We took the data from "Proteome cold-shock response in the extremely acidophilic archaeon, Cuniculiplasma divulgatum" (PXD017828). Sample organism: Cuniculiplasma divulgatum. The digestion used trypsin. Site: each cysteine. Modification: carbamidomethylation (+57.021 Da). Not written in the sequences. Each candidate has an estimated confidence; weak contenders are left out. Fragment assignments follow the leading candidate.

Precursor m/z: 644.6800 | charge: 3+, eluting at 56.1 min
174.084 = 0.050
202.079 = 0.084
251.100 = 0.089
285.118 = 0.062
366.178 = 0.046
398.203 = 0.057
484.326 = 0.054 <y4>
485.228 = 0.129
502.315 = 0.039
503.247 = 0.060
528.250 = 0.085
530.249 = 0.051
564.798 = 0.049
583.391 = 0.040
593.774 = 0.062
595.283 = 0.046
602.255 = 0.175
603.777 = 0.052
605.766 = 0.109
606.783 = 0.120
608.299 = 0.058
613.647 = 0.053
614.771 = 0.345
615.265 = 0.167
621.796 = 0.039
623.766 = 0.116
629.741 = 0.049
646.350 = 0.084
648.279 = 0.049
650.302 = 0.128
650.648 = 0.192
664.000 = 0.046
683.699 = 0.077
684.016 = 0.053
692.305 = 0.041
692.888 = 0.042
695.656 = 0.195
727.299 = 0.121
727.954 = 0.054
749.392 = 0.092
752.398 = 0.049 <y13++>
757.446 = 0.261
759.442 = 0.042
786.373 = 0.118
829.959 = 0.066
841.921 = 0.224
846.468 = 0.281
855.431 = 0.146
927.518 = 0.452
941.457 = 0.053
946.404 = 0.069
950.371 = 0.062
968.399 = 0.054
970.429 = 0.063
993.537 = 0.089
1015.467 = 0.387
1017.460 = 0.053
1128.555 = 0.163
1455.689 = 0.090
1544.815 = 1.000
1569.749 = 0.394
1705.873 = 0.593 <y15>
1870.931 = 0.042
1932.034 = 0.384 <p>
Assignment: LISDGQNHNEINIPVIR
Confidence: 60%